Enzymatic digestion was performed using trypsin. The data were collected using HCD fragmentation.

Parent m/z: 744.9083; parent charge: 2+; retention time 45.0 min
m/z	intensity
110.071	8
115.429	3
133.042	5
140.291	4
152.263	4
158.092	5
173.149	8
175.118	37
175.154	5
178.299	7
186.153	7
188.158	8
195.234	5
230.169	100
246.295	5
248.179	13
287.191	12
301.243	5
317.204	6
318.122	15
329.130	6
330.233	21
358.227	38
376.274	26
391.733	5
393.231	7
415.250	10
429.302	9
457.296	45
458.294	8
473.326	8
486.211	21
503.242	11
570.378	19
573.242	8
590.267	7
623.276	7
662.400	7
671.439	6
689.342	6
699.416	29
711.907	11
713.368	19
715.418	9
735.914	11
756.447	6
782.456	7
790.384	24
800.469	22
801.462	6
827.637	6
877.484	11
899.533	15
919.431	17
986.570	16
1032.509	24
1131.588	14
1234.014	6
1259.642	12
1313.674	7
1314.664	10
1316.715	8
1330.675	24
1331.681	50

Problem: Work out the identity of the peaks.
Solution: 175.118 y1 +R, 503.242 y4 +PAC[+57.0215], 590.267 y5 +S, 689.342 y6 +V, 790.384 y7 +T, 919.431 y8 +E, 1032.509 y9 +L, 1131.588 y10 +V, 287.191 b1 +[+229.1629]-G, 358.227 b2 +A, 457.296 b3 +V, 570.378 b4 +L, 699.416 b5 +E, 800.469 b6 +T, 899.533 b7 +V, 986.570 b8 +S, 158.092 y1-NH3, 318.122 y2-NH3, 486.211 y4-NH3, 573.242 y5-NH3, 782.456 b6-H2O, 330.233 a2, 429.302 a3, 133.042 immonium C(cam), 230.169 cleaved tag

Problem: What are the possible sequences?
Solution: [+229.1629]-GAVLETVSPAC[+57.0215]R
Estimated probability: 99%

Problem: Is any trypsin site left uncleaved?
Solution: The peptide contains none.

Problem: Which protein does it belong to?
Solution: Serine/arginine repetitive matrix protein 4 (Srrm4, Q8BKA3, Mus musculus), residues 341 to 352.

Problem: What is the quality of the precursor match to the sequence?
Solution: Calculated m/z: 744.9057; error: +3.5 ppm.